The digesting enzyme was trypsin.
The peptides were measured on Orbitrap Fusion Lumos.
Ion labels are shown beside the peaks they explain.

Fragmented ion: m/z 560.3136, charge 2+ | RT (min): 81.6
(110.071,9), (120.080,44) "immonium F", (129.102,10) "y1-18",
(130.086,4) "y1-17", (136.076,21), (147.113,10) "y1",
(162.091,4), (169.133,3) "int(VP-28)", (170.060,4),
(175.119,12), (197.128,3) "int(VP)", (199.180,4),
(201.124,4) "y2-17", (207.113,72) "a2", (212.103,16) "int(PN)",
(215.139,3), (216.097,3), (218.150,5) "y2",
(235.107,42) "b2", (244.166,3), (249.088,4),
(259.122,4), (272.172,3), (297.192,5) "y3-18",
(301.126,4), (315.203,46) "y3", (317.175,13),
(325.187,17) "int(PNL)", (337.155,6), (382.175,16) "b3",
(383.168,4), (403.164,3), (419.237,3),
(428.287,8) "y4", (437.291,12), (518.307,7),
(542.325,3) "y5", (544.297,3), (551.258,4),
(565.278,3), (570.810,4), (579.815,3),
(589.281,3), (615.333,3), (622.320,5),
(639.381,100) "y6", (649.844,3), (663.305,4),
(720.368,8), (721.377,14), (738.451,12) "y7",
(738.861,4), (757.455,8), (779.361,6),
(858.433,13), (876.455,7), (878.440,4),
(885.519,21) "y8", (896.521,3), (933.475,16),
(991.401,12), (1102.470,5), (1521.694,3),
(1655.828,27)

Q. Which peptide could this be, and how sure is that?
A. SFFVPNLPAK
Assignment confidence: 99%

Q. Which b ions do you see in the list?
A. b2 and b3.

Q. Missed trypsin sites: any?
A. Missed sites: 0.

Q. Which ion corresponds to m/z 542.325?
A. m/z 542.325 is identified as y5, representing the last 5 residues (NLPAK), charge 1+.